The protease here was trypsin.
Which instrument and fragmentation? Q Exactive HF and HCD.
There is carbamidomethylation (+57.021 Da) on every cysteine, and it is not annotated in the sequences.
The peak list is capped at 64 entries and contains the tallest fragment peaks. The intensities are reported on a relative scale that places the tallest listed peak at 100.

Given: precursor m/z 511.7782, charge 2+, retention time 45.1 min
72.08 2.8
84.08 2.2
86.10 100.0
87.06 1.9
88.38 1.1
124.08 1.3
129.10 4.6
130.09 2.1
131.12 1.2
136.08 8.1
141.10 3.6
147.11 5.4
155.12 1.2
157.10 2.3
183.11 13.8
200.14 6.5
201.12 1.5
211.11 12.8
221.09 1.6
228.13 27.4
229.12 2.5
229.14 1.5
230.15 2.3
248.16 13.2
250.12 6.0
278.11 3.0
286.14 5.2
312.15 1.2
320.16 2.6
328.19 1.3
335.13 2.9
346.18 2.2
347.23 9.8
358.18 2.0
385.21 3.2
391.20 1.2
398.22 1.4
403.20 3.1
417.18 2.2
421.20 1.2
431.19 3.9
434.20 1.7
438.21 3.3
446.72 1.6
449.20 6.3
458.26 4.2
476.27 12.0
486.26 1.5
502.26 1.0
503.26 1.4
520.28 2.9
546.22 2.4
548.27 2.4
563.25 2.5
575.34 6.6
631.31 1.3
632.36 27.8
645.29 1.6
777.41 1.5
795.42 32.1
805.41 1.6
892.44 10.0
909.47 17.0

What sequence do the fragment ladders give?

Neutral precursor mass: 1021.542 Da, from m/z 511.7782 at charge 2+.

We read the y series from the C-terminus, starting from water plus a proton (19.018):
y1 147.11: +128.09 = K
y2 248.16: +101.05 = T
y3 347.23: +99.07 = V
y4 476.27: +129.04 = E
y5 575.34: +99.07 = V
y6 632.36: +57.02 = G
y7 795.42: +163.06 = Y
y8 909.47: +114.05 = N
Beyond the last y ion, up to the whole peptide (MH+): 113.08 = L/I

b series from the N-terminal end, starting value H+ (1.007):
b2 228.13: +227.12 = maybe A + R, or L/I + N, or Q + V; order not shown
b3 391.20: +163.07 = Y

The peptide assignment is INYGVEVTK, for which the calculated mass is 1021.544 Da. Note that the steps do not separate L from I.

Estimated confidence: 0.99
Identified fragments: 86.10 (imm. L/I) | 795.42 (y7) | 632.36 (y6) | 228.13 (b2) | 909.47 (y8) | 183.11 (int(VT-H2O)) | 248.16 (y2) | 211.11 (b2-NH3) | 476.27 (y4) | 892.44 (y8-NH3) | 347.23 (y3) | 136.08 (imm. Y) | 575.34 (y5) | 200.14 (a2) | 449.20 (int(YGVE)) | 250.12 (int(NY-CO)) | 147.11 (y1) | 286.14 (int(GVE)) | 129.10 (y1-H2O) | 458.26 (y4-H2O) | 431.19 (b4-NH3) | 385.21 (int(GVEV)) | 278.11 (int(NY)) | 335.13 (int(NYG)) | 72.08 (imm. V) | 320.16 (int(YGV)) | 157.10 (int(GV)) | 230.15 (y2-H2O) | 84.08 (imm. K-NH3) | 130.09 (y1-NH3) | 87.06 (imm. N) | 434.20 (int(NYGV)) | 221.09 (int(YG)) | 446.72 (y8-NH3++) | 777.41 (y7-H2O) | 201.12 (int(VT)) | 398.22 (y7++) | 328.19 (int(VEV)) | 391.20 (b3)